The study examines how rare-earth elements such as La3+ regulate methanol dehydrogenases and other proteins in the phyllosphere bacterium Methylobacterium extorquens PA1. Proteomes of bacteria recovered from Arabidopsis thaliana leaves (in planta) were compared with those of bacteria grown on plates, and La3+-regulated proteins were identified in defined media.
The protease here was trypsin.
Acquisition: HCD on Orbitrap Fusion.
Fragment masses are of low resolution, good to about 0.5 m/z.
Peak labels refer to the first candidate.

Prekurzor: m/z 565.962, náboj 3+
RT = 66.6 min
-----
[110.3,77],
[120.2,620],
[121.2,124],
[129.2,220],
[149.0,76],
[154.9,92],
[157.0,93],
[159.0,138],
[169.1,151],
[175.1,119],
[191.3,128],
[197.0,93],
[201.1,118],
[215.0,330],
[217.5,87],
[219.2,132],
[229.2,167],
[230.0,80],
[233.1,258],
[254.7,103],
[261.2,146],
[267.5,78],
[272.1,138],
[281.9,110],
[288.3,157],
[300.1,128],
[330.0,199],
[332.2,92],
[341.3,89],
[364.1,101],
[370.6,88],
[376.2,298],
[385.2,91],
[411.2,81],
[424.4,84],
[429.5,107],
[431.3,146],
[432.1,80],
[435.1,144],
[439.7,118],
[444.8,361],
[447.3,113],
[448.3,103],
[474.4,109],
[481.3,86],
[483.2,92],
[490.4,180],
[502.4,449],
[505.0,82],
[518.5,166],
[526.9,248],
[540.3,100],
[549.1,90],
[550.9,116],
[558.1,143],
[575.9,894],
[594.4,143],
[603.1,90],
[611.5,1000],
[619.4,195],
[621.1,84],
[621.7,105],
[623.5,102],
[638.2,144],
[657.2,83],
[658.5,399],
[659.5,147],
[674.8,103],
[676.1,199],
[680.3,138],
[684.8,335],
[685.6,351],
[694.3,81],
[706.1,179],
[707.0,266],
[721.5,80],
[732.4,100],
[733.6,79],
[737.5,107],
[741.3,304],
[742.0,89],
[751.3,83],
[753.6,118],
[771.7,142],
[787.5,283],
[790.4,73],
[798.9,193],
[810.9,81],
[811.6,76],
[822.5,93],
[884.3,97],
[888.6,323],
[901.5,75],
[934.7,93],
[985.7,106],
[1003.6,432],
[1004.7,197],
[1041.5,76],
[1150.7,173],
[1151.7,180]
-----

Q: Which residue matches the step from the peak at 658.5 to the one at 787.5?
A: The gap equals 129.0 and corresponds to glutamate (E), which has a residue mass of 129.0.

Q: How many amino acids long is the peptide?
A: 15 residues in total.

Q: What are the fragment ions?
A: immonium F 120.2 | y1 175.1 | y3 431.3 | y8++ 444.8 | y4 502.4 | y10++ 575.9 | y11++ 611.5 | y6 658.5 | y6 isotope 659.5 | y12++ 684.8 | y13++ 741.3 | y7 787.5 | y14++ 798.9 | y8 888.6 | y9 1003.6 | y9 isotope 1004.7 | y10 1150.7

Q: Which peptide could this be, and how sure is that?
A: VDLFAFDTEGVAQKR (near certain, 99%)

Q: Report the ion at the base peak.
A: At m/z 611.5: y11++, corresponding to the last 11 residues (AFDTEGVAQKR), charge 2+.

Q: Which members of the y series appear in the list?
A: y1, y3, y4, y6, y7, y8, y9, y10, y11, y12, y13 and y14.

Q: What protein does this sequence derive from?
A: Tat pathway signal protein (KEC54_09290, A0AAX3WJJ4), residues 81 to 95; number of other genes with the same peptide: 2.